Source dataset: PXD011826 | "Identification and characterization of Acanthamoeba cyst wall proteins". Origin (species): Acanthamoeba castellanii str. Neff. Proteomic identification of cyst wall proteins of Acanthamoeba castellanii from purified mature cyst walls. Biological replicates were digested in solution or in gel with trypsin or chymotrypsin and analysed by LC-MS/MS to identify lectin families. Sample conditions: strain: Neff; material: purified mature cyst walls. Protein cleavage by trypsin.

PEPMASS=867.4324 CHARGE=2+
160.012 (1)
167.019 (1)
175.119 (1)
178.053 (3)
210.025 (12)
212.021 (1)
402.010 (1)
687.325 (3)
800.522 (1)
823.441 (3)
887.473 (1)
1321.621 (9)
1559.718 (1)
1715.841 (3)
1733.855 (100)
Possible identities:
1. LAIDQYEGGRGEQAAR 60%
2. something else 40%
Measured neutral mass: 1732.850 Da
Annotation: 175.119 y1, 1321.621 y12, 1559.718 b15, 687.325 b6-NH3, 1733.855 p